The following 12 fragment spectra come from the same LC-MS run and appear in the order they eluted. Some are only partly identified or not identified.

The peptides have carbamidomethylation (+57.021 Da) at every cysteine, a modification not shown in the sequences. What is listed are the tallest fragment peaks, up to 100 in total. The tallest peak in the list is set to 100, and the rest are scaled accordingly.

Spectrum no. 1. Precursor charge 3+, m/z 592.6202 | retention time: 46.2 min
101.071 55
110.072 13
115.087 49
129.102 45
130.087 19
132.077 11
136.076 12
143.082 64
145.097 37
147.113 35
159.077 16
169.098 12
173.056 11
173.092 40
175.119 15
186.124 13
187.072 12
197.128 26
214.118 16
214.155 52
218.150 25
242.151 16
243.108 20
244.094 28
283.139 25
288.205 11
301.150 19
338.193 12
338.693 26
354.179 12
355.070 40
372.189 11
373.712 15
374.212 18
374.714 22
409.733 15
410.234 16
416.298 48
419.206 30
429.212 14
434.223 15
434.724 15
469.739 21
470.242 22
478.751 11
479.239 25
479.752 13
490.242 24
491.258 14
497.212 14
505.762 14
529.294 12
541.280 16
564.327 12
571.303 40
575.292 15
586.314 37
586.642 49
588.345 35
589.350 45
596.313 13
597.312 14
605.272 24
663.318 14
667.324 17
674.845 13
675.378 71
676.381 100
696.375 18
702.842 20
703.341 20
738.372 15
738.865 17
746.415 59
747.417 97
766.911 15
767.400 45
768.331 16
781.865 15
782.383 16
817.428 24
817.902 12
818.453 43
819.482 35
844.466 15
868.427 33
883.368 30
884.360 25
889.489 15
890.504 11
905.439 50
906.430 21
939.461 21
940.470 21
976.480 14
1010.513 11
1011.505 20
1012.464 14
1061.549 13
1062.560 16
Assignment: AAASAAGGDKAPGFAEADAK
Estimated confidence: 90%
Modifications: none
Calculated monoisotopic mass: 1774.8486 Da
Precursor mass error: -5.5 ppm
Fragment matches:
115.087: a2
129.102: y1-H2O
130.087: y1-NH3
143.082: b2
147.113: y1
186.124: a3
214.118: b3
218.150: y2
283.139: b4-H2O
301.150: b4
354.179: b5-H2O
372.189: b5
667.324: y14++
702.842: y15++
703.341: y15++ isotope
781.865: y17++
782.383: b10-H2O
905.439: y9
976.480: y10
Apparently also in the isolation window: TAQDYDAPM[+15.9949]R (2+, m/z 592.26): b2 173.092, y1 175.119, y3 419.206, y4 490.242, y5 605.272, y6 768.331, y7 883.368

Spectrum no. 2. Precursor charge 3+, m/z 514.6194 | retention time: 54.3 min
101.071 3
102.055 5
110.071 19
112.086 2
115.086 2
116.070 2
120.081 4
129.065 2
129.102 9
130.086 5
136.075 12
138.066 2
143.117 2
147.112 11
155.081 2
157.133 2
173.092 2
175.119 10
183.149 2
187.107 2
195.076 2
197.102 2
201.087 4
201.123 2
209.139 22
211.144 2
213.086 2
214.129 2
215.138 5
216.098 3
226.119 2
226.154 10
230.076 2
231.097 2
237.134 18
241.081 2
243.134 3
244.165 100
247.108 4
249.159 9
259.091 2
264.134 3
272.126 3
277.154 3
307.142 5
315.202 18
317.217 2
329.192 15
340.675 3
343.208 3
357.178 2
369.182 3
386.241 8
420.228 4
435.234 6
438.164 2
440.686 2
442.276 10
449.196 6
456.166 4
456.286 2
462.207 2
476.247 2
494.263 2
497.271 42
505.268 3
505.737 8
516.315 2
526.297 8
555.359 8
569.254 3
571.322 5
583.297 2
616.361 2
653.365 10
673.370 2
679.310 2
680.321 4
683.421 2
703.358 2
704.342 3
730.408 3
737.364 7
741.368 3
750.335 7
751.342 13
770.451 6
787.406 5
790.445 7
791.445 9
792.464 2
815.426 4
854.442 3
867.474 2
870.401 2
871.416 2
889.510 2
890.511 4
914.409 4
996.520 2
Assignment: HVPLVEHNAVEGIK
Estimated confidence: 99%
Modifications: none
Calculated monoisotopic mass: 1540.8362 Da
Precursor mass error: +0.1 ppm
Fragment matches:
102.055: Imm-E
110.071: Imm-H
129.102: y1-H2O
130.086: y1-NH3
147.112: y1
209.139: a2
237.134: b2
317.217: y3
329.192: b6-H2O++
616.361: y6
653.365: y12++
730.408: y7
867.474: y8
996.520: y9

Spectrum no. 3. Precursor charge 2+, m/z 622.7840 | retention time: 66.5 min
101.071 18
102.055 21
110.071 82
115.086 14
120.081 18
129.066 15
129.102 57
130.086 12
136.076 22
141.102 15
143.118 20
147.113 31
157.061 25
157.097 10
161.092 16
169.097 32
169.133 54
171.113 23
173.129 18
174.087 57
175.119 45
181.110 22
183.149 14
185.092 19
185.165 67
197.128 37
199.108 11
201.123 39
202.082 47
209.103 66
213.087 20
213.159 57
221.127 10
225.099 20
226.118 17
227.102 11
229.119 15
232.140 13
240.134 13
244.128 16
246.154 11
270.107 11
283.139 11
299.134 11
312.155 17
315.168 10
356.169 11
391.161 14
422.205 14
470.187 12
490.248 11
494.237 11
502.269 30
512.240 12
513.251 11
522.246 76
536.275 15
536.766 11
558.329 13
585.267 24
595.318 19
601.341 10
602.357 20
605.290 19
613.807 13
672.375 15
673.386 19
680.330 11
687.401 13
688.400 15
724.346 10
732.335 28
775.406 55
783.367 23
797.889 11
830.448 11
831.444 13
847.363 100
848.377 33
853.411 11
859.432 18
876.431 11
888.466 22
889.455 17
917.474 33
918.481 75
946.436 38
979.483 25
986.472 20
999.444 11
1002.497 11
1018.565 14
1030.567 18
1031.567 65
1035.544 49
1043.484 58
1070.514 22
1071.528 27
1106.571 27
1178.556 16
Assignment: NSPVDFYM[+15.9949]QK
Estimated confidence: 99%
Modifications: oxidation on M8
Calculated monoisotopic mass: 1243.5543 Da
Precursor mass error: -0.7 ppm
Fragment matches:
101.071: Imm-Q
120.081: Imm-F
129.102: y1-H2O
130.086: y1-NH3
136.076: Imm-Y
147.113: y1
174.087: a2
202.082: b2
299.134: b3
312.155: int PVD
422.205: y3
490.248: y8-CH4SO++
522.246: y8++
585.267: y4
732.335: y5
783.367: y6-CH4SO
847.363: y6
946.436: y7
979.483: y8-CH4SO
1043.484: y8
Apparently also in the isolation window: AASGPQPAIPDGEAVQQAR (3+, m/z 621.65): y1 175.119, y2 246.154, y4 502.269, y5 601.341, y6 672.375, b8 680.330, y10 1070.514

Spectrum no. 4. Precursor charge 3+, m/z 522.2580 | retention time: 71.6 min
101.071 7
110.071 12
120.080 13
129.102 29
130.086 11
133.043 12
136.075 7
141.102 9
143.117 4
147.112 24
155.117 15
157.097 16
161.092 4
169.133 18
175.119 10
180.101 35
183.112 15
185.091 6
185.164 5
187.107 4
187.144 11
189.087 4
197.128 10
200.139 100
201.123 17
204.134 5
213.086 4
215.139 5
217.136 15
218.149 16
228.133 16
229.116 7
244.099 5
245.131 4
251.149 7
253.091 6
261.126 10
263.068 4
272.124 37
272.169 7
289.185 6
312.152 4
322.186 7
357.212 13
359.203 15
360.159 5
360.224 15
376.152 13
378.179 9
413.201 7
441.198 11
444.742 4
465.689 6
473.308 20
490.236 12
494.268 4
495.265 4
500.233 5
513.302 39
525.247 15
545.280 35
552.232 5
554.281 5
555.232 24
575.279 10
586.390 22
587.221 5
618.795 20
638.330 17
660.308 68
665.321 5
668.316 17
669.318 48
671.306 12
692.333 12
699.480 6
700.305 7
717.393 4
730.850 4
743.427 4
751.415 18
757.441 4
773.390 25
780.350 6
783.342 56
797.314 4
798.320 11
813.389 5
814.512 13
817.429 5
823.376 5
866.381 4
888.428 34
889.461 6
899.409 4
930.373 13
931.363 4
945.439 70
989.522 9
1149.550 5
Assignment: NITSCTHLLFCAK
Estimated confidence: 99%
Modifications: only the fixed ones
Calculated monoisotopic mass: 1563.7538 Da
Precursor mass error: -1.0 ppm
Fragment matches:
110.071: Imm-H
120.080: Imm-F
129.102: y1-H2O
130.086: y1-NH3
133.043: Imm-C(cam)
147.112: y1
200.139: a2
201.123: y2-NH3
218.149: y2
228.133: b2
312.152: b3-NH3
378.179: y3
444.742: y7++
495.265: y8++
525.247: y4
575.279: y9++
618.795: y10++
638.330: y5
660.308: y11-H2O++
669.318: y11++
751.415: y6
989.522: y8
1149.550: y9
Apparently also in the isolation window: VGDIDWSPR (2+, m/z 522.76): b2 157.097, y1 175.119, b3 272.124, y2 272.169, y3 359.203, b5 500.233, y4 545.280, y6 773.390, y8 945.439

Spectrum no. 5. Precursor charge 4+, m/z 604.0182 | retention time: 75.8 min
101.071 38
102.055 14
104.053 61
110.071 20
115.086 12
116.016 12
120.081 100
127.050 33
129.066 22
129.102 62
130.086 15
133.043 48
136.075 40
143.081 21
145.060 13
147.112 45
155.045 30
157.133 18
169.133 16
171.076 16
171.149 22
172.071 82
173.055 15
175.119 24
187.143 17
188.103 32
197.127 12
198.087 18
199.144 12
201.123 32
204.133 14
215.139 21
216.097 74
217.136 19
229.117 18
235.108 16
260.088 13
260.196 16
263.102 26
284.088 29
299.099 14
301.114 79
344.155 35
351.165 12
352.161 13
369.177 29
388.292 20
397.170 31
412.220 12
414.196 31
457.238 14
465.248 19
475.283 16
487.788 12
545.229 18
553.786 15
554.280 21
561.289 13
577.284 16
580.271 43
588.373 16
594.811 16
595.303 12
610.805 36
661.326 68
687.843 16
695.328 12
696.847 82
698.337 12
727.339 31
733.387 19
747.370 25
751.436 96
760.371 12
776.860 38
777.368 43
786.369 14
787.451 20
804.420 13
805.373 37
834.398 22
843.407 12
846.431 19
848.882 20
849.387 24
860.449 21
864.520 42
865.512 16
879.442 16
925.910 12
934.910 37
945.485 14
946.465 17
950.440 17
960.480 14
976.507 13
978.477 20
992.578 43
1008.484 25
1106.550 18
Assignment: GNELMGDSGCATNGFDHFDKIK
Estimated confidence: 98%
Modifications: only the fixed ones
Calculated monoisotopic mass: 2412.0474 Da
Precursor mass error: -1.6 ppm
Fragment matches:
102.055: Imm-E
104.053: Imm-M
110.071: Imm-H
120.081: Imm-F
129.102: y1-H2O
130.086: y1-NH3
133.043: Imm-C(cam)
147.112: y1
155.045: b2-NH3
172.071: b2
260.088: int GDS
260.196: y2
284.088: b3-NH3
301.114: b3
388.292: y3
397.170: b4-NH3
414.196: b4
553.786: y9++
610.805: y10++
661.326: y11++
687.843: y12-H2O++
696.847: y12++
776.860: y13++
777.368: y13++ isotope
787.451: y6
805.373: y14++
848.882: y15++
849.387: y15++ isotope
925.910: y17-H2O++
934.910: y17++
1106.550: y9
Apparently also in the isolation window: TNQIYLTGLGK (2+, m/z 604.34): y2 204.133, b2 216.097, b3 344.155, b4 457.238, y5 475.283, y6 588.373, b6 733.387, y7 751.436, y8 864.520, y9 992.578

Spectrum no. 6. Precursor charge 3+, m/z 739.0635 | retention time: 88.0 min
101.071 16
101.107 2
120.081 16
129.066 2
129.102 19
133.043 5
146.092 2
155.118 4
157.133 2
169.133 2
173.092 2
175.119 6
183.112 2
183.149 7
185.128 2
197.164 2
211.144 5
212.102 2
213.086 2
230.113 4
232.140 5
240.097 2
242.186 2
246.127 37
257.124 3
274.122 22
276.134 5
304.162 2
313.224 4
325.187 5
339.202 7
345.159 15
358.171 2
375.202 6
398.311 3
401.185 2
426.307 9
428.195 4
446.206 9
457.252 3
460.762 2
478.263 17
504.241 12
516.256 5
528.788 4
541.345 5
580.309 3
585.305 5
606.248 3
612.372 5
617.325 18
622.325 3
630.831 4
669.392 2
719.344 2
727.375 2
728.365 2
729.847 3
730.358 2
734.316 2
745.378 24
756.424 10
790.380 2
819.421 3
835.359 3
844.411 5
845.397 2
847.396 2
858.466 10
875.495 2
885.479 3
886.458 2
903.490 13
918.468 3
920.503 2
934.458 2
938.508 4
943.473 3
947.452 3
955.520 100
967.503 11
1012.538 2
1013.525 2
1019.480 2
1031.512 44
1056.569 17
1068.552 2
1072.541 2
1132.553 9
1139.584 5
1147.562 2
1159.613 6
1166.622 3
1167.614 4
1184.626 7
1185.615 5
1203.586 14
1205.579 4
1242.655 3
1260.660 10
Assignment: KIAIGEGSFQQTPLQIEAER
Estimated confidence: 99%
Modifications: none
Calculated monoisotopic mass: 2214.1644 Da
Precursor mass error: +1.9 ppm
Fragment matches:
101.071: Imm-Q
101.107: a1
120.081: Imm-F
157.133: int IA-CO
175.119: y1
183.149: int PL-CO
185.128: int IA
211.144: int PL
212.102: int QT-H2O
230.113: int QT
242.186: b2
257.124: int QQ
276.134: int FQ
304.162: y2
313.224: b3
339.202: int PLQ
358.171: y3-NH3
375.202: y3
398.311: a4
426.307: b4
478.263: y8++
504.241: y4
528.788: y9++
580.309: b11++
612.372: b6
617.325: y5
622.325: b12-NH3++
630.831: b12++
669.392: b7
727.375: y6-H2O
745.378: y6
756.424: b8
858.466: y7
875.495: a9
885.479: b9-H2O
886.458: b9-NH3
903.490: b9
943.473: y17-NH3++
955.520: y8
1056.569: y9
1159.613: b11
1166.622: y10-H2O
1184.626: y10
1242.655: b12-H2O
1260.660: b12
Apparently also in the isolation window: CIATPDMM[+15.9949]PLVGR (2+, m/z 738.85): y2 232.140, b2 274.122, b3 345.159, b4 446.206, y5 541.345, y7 819.421, y10 1132.553, y11 1203.586

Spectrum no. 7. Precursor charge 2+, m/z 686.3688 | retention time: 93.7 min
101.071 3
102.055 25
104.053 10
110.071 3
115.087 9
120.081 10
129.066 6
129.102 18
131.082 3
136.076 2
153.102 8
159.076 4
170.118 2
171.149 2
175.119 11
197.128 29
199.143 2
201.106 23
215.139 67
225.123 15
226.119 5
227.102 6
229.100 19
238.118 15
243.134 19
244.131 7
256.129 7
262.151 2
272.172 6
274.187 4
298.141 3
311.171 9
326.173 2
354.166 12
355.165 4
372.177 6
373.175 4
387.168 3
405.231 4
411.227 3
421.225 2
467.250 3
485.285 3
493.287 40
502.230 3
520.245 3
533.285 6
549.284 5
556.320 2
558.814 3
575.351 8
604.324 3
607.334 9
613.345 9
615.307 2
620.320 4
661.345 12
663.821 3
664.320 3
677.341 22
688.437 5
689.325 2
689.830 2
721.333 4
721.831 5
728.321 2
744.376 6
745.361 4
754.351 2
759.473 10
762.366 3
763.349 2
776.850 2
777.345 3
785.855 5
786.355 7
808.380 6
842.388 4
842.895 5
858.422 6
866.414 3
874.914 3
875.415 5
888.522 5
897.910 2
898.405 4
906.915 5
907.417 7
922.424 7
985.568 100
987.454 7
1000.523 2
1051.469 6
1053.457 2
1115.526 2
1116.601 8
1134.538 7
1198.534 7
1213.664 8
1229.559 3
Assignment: GTPMPEAITVLSR
Estimated confidence: 99%
Modifications: none
Calculated monoisotopic mass: 1370.7228 Da
Precursor mass error: +0.2 ppm
Fragment matches:
102.055: Imm-E
104.053: Imm-M
131.082: a2
159.076: b2
175.119: y1
238.118: b3-H2O
256.129: b3
262.151: y2
298.141: int PEA
387.168: b4
411.227: int PEAI
493.287: y9++
575.351: y5
607.334: y11++
688.437: y6
759.473: y7
888.522: y8
985.568: y9
1116.601: y10
1213.664: y11
Apparently also in the isolation window: EIELEDKFENMGAQM[+15.9949]VR (3+, m/z 685.65): b2 243.134, y2 274.187, b3 372.177, y3 421.225, y4 549.284, y5 620.320, y6 677.341, y7 808.380, y8 922.424, y9 1051.469, y10 1198.534

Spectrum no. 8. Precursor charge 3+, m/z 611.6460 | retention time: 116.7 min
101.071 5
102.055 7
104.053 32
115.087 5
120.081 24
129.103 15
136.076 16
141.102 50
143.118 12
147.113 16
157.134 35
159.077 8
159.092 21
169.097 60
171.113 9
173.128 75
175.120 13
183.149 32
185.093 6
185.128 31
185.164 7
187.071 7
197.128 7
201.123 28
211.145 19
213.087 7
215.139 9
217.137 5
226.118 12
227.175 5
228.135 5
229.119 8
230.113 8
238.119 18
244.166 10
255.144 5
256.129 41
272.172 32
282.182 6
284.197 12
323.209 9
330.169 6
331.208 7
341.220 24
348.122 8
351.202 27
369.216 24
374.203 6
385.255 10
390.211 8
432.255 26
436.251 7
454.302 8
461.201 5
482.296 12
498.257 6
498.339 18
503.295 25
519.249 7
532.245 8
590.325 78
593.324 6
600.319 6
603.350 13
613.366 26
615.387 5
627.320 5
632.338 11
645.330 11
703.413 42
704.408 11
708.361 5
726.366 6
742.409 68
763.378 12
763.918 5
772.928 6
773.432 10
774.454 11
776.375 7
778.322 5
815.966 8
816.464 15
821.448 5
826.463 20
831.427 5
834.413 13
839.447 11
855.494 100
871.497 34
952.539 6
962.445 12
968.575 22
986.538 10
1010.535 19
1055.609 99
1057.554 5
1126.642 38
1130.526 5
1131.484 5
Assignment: ALMTDIMADPALSATVGR
Estimated confidence: 99%
Modifications: none
Calculated monoisotopic mass: 1831.9172 Da
Precursor mass error: -0.6 ppm
Fragment matches:
104.053: Imm-M
157.134: a2
175.120: y1
185.128: b2
282.182: int PAL
330.169: int TDI
331.208: y3
348.122: int MTD
369.216: int PALS
432.255: y4
436.251: y9++
503.295: y5
532.245: b5
590.325: y6
627.320: b6-H2O
645.330: b6
703.413: y7
774.454: y8
776.375: b7
871.497: y9
962.445: b9
986.538: y10
1057.554: y11
1130.526: b11

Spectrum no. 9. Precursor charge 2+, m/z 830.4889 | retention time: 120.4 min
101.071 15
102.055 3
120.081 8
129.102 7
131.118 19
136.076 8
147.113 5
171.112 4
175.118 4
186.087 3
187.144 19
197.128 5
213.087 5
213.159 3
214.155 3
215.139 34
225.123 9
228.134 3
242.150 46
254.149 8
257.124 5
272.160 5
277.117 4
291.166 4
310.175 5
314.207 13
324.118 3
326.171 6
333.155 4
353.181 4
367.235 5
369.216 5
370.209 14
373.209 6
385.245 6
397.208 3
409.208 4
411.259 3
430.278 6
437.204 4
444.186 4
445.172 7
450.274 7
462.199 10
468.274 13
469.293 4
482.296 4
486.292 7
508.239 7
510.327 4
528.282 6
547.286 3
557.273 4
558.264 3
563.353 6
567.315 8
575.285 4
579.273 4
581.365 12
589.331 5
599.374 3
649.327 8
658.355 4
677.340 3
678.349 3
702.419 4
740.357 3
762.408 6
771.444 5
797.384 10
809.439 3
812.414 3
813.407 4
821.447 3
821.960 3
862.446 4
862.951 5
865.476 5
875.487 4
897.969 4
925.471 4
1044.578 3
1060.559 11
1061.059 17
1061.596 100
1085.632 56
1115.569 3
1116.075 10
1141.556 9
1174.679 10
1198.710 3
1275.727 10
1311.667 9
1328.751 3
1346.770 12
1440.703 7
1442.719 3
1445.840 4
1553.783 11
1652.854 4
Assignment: TLVATLPVYLNALSGK
Estimated confidence: 99%
Modifications: none
Calculated monoisotopic mass: 1658.9607 Da
Precursor mass error: +1.5 ppm
Fragment matches:
129.102: y1-H2O
136.076: Imm-Y
147.113: y1
187.144: a2
197.128: b2-H2O
215.139: b2
254.149: int VAT-H2O
272.160: int VAT
291.166: y3
314.207: b3
367.235: b4-H2O
385.245: b4
411.259: int TLPV
486.292: b5
581.365: b6-H2O
589.331: y6
599.374: b6
658.355: int PVYLNA
702.419: y7
771.444: y15-NH3++
865.476: y8
1044.578: y10-NH3
1061.596: y10
1174.679: y11
1275.727: y12
1328.751: y13-H2O
1346.770: y13
1445.840: y14
Apparently also in the isolation window: QGFEIPLLIGGATTSR (2+, m/z 830.45): y1 175.118, b2 186.087, b3 333.155, b4 462.199, b5 575.285, y7 649.327, y8 762.408, y11 1085.632, y12 1198.710

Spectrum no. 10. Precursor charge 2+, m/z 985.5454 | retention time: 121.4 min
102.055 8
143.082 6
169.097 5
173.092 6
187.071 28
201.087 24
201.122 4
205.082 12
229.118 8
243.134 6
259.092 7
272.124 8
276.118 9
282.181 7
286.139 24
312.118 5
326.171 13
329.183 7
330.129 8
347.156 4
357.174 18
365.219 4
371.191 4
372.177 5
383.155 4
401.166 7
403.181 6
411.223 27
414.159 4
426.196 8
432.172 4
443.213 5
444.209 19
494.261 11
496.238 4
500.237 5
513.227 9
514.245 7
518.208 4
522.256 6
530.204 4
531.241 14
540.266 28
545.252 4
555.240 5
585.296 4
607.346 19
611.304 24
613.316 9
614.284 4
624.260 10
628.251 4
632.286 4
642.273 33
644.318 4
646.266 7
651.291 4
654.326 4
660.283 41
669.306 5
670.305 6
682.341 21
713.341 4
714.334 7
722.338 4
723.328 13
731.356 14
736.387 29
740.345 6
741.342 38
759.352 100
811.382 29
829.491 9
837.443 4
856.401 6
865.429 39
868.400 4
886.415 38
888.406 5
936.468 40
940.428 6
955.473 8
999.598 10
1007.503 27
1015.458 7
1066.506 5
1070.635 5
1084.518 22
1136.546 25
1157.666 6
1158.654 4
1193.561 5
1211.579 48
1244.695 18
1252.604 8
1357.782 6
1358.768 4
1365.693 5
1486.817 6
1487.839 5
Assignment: IGDVVEISSAGLGALVNTVR
Estimated confidence: 60%
Runners-up: LGDVVEISSAGLGALVNTVR (confidence 30%)
Mass alone cannot separate the I and L versions.
Fragment matches for the leading candidate:
102.055: Imm-E
286.139: b3
613.316: b6
829.491: y8
999.598: y10
1070.635: y11
1157.666: y12
1244.695: y13
1357.782: y14
1486.817: y15
Apparently also in the isolation window: DLGASSEVPVEPALEEAAEG (2+, m/z 985.46): y2 205.082, b2 229.118, y3 276.118, y4 347.156, b4 357.174, b5 444.209, b6 531.241, b7 660.283, b8 759.352, b9 856.401, y9 886.415, b10 955.473, y10 1015.458, b11 1084.518, y12 1211.579, b13 1252.604, b14 1365.693

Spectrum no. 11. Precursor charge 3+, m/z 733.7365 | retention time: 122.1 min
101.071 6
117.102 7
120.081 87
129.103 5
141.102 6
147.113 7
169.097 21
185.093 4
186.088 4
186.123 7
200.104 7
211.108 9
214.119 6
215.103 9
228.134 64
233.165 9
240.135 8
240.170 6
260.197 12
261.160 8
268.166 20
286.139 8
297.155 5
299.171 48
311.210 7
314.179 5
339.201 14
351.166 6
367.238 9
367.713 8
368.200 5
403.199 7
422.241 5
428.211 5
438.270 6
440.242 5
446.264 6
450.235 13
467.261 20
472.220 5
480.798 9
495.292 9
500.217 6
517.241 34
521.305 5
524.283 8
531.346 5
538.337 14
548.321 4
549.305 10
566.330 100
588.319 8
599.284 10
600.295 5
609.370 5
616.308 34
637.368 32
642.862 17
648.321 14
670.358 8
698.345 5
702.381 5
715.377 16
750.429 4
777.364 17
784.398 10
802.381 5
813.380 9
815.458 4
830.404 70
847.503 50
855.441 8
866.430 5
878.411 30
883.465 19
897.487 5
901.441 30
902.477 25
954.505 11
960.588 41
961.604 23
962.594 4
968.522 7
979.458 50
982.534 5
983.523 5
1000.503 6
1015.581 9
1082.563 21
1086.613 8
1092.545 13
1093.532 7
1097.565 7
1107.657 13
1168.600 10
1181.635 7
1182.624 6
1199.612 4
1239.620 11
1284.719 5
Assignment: LPAQAGVPIIFLTTESDADLK
Estimated confidence: 98%
Modifications: none
Calculated monoisotopic mass: 2198.1835 Da
Precursor mass error: +1.9 ppm
Fragment matches:
101.071: Imm-Q
120.081: Imm-F
129.103: y1-H2O
147.113: y1
228.134: int AGV
260.197: y2
297.155: int PAQ
367.238: int GVPI
446.264: y4
524.283: int PAQAGV
609.370: a7
637.368: b7
648.321: y6
777.364: y7
847.503: b9
878.411: y8
960.588: b10
979.458: y9
1092.545: y10
1107.657: b11
1239.620: y11

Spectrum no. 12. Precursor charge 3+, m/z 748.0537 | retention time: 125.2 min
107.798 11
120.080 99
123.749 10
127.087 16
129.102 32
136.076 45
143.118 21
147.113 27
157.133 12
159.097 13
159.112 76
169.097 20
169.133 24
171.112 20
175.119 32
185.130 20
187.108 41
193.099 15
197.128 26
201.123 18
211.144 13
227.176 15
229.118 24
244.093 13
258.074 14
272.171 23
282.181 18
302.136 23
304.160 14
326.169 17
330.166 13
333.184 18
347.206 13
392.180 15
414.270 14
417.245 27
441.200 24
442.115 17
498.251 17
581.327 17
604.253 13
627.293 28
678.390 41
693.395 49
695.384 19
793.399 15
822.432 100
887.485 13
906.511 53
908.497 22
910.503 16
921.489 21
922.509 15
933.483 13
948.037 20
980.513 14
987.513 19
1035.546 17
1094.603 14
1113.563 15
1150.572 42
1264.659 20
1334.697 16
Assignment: SVDPVEPALALDNVEYILER
Estimated confidence: 90%
Modifications: none
Calculated monoisotopic mass: 2241.1529 Da
Precursor mass error: -6.1 ppm
Protein match: Precorrin-6a reductase (Precorrin-6x reductase) (cobK, Q1M5A8)
Fragment matches:
136.076: Imm-Y
159.112: a2
169.097: b2-H2O
175.119: y1
187.108: b2
282.181: int PAL
302.136: b3
304.160: y2
326.169: int PVE
347.206: y5++
392.180: int VEY
417.245: y3
441.200: int DPVE
498.251: b5
581.327: int PALALD
627.293: b6
693.395: y5
822.432: y6
921.489: y7
922.509: y16++
1035.546: y8
1150.572: y9
1334.697: y11

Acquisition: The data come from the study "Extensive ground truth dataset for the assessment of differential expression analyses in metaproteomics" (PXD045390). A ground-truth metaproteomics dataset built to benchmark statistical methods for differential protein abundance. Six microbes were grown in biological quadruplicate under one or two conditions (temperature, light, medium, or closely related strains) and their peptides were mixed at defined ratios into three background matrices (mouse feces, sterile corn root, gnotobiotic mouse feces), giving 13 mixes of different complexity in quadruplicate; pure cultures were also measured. Enzyme used for proteolysis: trypsin. MS instrument: Orbitrap Exploris 480 | fragmentation: HCD.